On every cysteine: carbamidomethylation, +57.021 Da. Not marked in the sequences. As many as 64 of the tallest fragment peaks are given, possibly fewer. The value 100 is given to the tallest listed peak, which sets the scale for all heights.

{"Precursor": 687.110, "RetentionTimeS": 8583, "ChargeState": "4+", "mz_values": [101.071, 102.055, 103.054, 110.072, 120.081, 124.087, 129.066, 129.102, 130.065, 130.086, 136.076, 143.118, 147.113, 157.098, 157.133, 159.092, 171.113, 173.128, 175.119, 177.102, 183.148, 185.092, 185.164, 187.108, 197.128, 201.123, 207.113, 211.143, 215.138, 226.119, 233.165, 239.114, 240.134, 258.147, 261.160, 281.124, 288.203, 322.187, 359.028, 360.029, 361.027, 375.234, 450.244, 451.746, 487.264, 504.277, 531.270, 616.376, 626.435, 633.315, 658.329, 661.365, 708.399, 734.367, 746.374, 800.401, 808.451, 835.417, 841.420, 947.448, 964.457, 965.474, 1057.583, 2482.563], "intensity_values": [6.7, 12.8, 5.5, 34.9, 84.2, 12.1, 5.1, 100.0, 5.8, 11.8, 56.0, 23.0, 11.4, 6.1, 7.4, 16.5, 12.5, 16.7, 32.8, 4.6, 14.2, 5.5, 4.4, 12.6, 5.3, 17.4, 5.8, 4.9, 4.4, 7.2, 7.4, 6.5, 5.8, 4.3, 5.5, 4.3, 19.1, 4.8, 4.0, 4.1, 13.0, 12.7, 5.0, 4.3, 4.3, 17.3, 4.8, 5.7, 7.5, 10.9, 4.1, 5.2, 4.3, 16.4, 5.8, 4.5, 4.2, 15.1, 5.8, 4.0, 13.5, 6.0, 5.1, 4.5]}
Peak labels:
101.071: Q immonium
102.055: a1
120.081: F immonium
175.119: y1
185.092: b3-H2O²⁺
240.134: b2-H2O
258.147: b2
288.203: y2
375.234: y3
504.277: y4
633.315: y5
708.399: b12-H2O²⁺
734.367: y6
800.401: b6-H2O
808.451: b14-H2O²⁺
835.417: y7
964.457: y8
Proposed sequence: EKEQFRKLFIGGLSFETTEESLR with an M+1 precursor
ID confidence: 80%
Runners-up: EKEQ(deam)FRKLFIGGLSFETTEESLR [10%]
Protein: Heterogeneous nuclear ribonucleoproteins A2/B1 (HNRNPA2B1, P22626); Position in protein: 16-38; Species: Homo sapiens; Observed mass: 2744.411 Da (M+1 peak)

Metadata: The sample comes from Homo sapiens. The sample: material: fibroblast cells; treatment: interleukin 1-beta; extract: nuclear protein fraction; method: data-dependent LC-MS/MS, Q Exactive, label-free. Digest: trypsin. Fragment ions were generated by HCD.